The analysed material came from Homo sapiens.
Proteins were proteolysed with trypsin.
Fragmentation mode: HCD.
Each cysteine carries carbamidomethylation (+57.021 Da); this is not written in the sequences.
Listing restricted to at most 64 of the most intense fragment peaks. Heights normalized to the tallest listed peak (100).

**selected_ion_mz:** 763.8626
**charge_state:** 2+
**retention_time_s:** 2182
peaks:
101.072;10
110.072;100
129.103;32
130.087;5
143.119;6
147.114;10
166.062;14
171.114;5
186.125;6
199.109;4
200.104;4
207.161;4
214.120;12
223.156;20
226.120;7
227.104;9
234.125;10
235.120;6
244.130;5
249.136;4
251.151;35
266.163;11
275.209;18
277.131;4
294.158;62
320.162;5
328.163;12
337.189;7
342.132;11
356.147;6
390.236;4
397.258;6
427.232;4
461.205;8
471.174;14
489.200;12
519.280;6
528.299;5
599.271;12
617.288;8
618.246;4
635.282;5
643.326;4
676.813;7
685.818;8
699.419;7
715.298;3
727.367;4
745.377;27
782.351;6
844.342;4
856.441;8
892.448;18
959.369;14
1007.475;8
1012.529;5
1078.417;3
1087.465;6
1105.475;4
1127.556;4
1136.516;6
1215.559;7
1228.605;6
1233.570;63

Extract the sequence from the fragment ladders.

In neutral form, the 2+ precursor at m/z 763.8626 has a mass of 1525.711 Da.

The y series is read from the C-terminus and starts from water plus a proton (19.018):
y1 147.114: +128.096 = K
y2 275.209: +128.095 = K
y3 390.236: +115.027 = D
y4 519.280: +129.044 = E
y6 745.377: +226.097 = a gap that could be E + P
y7 892.448: +147.071 = F
y8 1007.475: +115.027 = D
y9 1136.516: +129.041 = E
y10 1233.570: +97.054 = P
From the last y ion up to MH+: 293.15 = a gap that could be H + R

b ions in order from the N-terminus, measured from a proton (1.007):
b2 294.158: +293.151 = a gap that could be H + R
b ion 635.282: +341.124 = a gap, not read here
b ion 782.351: +147.069 = F

Partial sequence: [293.151]PEDF[226.097]EDKK.

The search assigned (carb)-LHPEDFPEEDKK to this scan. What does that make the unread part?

293.151 Da is (carb)-LH, whose residues add up to 293.149.
226.097 Da is PE, whose residues add up to 226.095.
Total: 1525.705 Da calculated, 1525.711 Da from the precursor.

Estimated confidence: 0.99
Explained peaks: immonium H (110.07); y10 (1233.57); b2 (294.16); a1 (129.10); y6 (745.38); y7 (892.45); y2 (275.21); int. PEED (471.17); int. PEDF (489.20); int. PEEDK (599.27); int. PED (342.13); a2 (266.16); y1 (147.11); int. PE (227.10); y11++ (685.82); y8 (1007.48); y10++ (617.29); y10-H2O (1215.56); y11-H2O++ (676.81); b6 (782.35); int. HP (235.12); y9 (1136.52); int. PEE (356.15); y4 (519.28); b5 (635.28); y1-NH3 (130.09); int. DK (244.13); y3 (390.24); y6-H2O (727.37); int. PE-CO (199.11); int. PEDFPE (715.30)